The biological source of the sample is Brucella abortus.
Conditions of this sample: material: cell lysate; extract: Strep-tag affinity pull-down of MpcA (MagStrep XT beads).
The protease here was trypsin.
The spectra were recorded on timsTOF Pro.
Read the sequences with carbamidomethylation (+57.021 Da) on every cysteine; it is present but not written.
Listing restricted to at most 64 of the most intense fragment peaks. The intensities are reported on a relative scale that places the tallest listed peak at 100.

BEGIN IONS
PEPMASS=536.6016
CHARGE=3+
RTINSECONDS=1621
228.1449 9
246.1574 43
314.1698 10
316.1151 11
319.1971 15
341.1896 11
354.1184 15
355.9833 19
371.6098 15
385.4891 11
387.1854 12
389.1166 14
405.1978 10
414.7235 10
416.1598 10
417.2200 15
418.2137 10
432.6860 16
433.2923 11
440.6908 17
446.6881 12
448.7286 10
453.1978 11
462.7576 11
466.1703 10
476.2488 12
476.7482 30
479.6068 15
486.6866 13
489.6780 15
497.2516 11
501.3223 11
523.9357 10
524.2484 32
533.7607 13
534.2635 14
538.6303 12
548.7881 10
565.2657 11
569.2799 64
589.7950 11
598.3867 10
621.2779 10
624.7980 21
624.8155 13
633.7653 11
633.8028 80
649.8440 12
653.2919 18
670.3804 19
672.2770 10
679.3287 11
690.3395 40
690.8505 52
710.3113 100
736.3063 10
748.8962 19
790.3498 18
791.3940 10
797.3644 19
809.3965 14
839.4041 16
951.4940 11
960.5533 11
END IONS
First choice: EVLEADLKGEYDAR
Match confidence: firm, 99%
Runners-up: none close
Calculated monoisotopic mass: 1606.7839 Da; Mass error: -0.6 ppm; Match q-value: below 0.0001; Taxon: Brucella abortus; Order taken from the database: E1-V2, L7-K8, Y11-D12, A13-R14
Peak labels:
228.1449,y2-H2O
246.1574,y2
314.1698,int(LEA)
316.1151,int(EAD)
476.2488,y8++
524.2484,y4
533.7607,y9++
534.2635,b10-NH3++
569.2799,y10++
624.7980,y11-H2O++
633.8028,y11++
653.2919,y5
690.3395,y12++
710.3113,y6
951.4940,y8